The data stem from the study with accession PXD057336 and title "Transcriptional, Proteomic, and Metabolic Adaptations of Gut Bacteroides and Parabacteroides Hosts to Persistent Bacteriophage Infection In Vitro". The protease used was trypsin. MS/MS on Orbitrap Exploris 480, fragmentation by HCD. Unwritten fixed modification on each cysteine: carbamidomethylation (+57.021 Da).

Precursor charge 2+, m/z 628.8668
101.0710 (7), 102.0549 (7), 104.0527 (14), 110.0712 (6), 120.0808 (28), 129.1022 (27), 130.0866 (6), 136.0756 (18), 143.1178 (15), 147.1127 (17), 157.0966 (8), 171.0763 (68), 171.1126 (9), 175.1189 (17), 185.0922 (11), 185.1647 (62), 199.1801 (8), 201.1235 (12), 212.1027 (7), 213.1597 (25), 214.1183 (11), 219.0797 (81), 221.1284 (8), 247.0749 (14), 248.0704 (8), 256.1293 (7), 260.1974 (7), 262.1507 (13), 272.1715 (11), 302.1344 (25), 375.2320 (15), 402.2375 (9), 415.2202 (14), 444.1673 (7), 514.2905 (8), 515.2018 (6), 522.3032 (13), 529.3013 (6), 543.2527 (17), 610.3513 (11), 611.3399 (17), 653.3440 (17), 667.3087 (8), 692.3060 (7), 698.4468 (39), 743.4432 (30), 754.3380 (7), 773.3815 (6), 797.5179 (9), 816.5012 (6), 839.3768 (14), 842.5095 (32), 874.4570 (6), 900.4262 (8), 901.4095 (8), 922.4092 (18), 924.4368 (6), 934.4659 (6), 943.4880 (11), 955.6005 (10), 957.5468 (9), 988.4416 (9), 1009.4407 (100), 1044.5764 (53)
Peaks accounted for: 147.1127 = y1; 698.4468 = y6; 797.5179 = y7; 957.5468 = y8; 1044.5764 = y9; 213.1597 = b2; 129.1022 = y1-18; 130.0866 = y1-17; 185.1647 = a2; 102.0549 = imm. E
Sequences that fit:
1) VISCVPLIVEK, high
Modified residues: only the fixed ones | Formula: C57H101N13O16S | Bonds covered: 5 of 10 | Stretches of unproven order: V1-I2, P6-E10